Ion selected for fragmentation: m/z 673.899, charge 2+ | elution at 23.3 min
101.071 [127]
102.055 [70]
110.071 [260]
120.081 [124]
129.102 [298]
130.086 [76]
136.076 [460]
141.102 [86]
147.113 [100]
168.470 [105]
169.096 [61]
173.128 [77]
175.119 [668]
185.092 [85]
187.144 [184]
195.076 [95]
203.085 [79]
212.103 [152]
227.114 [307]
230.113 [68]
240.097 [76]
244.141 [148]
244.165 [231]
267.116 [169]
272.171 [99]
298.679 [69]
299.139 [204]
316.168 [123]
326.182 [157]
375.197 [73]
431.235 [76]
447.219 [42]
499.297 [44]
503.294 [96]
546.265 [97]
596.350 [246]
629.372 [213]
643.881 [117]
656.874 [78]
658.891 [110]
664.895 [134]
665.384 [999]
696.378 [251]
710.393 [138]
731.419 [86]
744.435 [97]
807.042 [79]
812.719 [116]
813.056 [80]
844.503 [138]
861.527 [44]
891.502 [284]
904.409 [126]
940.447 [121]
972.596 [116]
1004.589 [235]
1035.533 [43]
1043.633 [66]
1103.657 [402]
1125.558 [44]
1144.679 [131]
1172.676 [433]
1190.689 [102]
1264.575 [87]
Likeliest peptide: SRVIFQLKAER, very high, 99%
Explained intensity: 47%; Bonds covered: 9 of 10; Order not fixed by the main ion series: S1-R2
Peaks accounted for: [(101.071, "imm Q"), (102.055, "imm E"), (120.081, "imm F"), (175.119, "y1"), (227.114, "b2-NH3"), (244.141, "b2"), (326.182, "b3-NH3"), (375.197, "y3"), (503.294, "y4"), (664.895, "p-H2O^2+"), (665.384, "p-NH3^2+"), (731.419, "b6"), (744.435, "y6"), (844.503, "b7"), (891.502, "y7"), (972.596, "b8"), (1004.589, "y8"), (1043.633, "b9"), (1103.657, "y9"), (1144.679, "a10"), (1172.676, "b10")]

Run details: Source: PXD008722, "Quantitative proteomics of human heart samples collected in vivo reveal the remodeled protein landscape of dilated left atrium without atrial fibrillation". Source species: Homo sapiens. Conditions of this sample: material: right atrium biopsy; clinical group: mitral valve regurgitation; fraction: 6. Digestion of the proteins employed trypsin. Run on Q Exactive, fragmented with HCD.